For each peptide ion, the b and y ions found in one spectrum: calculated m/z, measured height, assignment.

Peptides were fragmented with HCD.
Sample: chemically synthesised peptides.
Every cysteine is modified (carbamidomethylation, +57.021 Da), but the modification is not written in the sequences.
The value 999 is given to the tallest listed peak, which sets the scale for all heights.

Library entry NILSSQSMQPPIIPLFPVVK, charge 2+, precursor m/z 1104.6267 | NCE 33
147.113 592 y1+
228.134 999 b2+
341.218 645 b3+
589.371 478 y5+
799.508 713 y7+
1219.781 643 y11+

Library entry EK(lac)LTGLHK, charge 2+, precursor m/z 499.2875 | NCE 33
147.113 804 y1+
284.172 999 y2+
330.166 227 b2+
334.708 23 y6++
397.256 71 y3+
426.235 43 b7++
434.766 57 y7++
443.250 31 b3+
454.277 388 y4+
555.325 860 y5+
668.409 941 y6+
868.525 33 y7+

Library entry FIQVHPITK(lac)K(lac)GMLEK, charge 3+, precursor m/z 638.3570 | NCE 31
147.113 662 y1+
261.160 634 b2+
276.155 215 y2+
289.154 18 y5++
389.212 651 y6++
389.218 651 b3+
488.287 11 b4+
489.270 106 y7++
577.301 419 y5+
644.863 268 y10++
713.392 585 y11++
762.916 128 b12++
762.926 128 y12++
777.417 486 y6+
819.458 536 b13++
826.956 220 y13++
835.482 55 b7+
883.498 431 y14++
977.534 218 y7+
1078.581 598 y8+
1136.646 49 b9+
1191.665 109 y9+
1288.718 999 y10+
1425.777 85 y11+

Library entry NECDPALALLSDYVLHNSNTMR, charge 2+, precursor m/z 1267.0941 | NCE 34
175.119 301 y1+
244.093 437 b2+
404.123 199 b3+
407.207 72 y3+
519.150 413 b4+
521.250 148 y4+
608.282 264 y5+
616.203 84 b5+
687.240 284 b6+
722.325 548 y6+
800.324 253 b7+
859.384 922 y7+
867.436 56 y15++
871.361 277 b8+
923.978 64 y16++
972.468 681 y8+
984.445 159 b9+
1008.023 184 y18++
1071.536 257 y9+
1234.600 999 y10+
1349.627 247 y11+
1436.659 985 y12+
1549.743 733 y13+
1662.827 655 y14+
1733.864 589 y15+
1846.948 152 y16+
1917.985 76 y17+

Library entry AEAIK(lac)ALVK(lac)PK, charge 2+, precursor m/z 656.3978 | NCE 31
147.113 218 y1+
201.087 862 b2+
244.166 743 y2+
272.124 999 b3+
385.208 127 b4+
444.282 619 y3+
464.297 164 y7++
520.839 81 y8++
543.350 234 y4+
556.358 17 y9++
585.324 105 b5+
727.471 904 y6+
769.445 46 b7+
868.514 17 b8+
927.587 744 y7+
1040.671 179 y8+
1111.708 147 y9+

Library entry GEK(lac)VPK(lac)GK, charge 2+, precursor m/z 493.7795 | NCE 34
147.113 37 y1+
187.071 76 b2+
204.134 48 y2+
251.155 6 y4++
387.187 391 b3+
400.747 11 y6++
404.250 116 y3+
486.256 13 b4+
501.303 999 y4+
600.372 250 y5+
783.425 2 b6+
800.488 83 y6+